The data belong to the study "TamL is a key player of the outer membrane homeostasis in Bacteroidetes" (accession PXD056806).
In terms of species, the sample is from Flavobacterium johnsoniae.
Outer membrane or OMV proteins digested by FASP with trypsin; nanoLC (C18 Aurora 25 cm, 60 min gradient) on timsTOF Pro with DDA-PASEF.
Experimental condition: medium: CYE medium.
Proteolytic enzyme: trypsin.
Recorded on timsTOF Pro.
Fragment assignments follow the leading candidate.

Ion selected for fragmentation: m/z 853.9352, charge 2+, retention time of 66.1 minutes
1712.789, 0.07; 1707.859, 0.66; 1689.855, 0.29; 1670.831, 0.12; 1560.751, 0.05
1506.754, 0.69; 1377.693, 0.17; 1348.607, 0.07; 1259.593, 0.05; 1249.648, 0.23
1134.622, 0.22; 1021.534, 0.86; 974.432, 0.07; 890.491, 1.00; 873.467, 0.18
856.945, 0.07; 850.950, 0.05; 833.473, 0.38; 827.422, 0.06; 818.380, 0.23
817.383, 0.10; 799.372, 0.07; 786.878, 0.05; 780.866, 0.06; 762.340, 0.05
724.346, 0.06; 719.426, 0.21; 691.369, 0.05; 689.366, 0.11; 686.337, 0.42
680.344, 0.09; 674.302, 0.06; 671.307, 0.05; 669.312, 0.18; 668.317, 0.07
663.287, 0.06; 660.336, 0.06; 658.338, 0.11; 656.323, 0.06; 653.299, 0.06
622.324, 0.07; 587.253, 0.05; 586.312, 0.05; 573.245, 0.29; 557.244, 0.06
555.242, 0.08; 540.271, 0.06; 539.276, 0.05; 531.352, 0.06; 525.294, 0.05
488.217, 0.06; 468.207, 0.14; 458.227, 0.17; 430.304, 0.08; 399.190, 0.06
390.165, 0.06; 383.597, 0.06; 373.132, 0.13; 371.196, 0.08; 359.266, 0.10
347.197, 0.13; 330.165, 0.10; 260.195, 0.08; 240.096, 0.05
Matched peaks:
260.20  y(2)
330.17  b(3)
359.27  y(3)
371.20  internal LEQ
430.30  y(4)
458.23  b(4)
488.22  internal QDLM
531.35  y(5)
555.24  b(5)-H2O
573.25  b(5)
658.34  a(6)
668.32  b(6)-H2O
669.31  b(6)-NH3
680.34  y(13)-H2O(2+)
686.34  b(6)
689.37  y(13)(2+)
719.43  y(7)
799.37  b(7)-H2O
817.38  b(7)
833.47  y(8)
873.47  y(9)-NH3
890.49  y(9)
1021.53  y(10)
1134.62  y(11)
1249.65  y(12)
1348.61  b(13)
1377.69  y(13)
1506.75  y(14)
1560.75  b(15)
Candidates:
  SLEQDLMGNSTTAVIK: 0.99
Mods: none
Calculated mass: 1705.8557 Da
Error: +0.1 ppm
Source protein: Nucleotide-binding universal stress protein, UspA family (SAMN05444388_104354, A0A1M5MY90)
Residues: 116-131
Organism: Flavobacterium johnsoniae
Order not shown by the fragments: S1-L2, S10-T11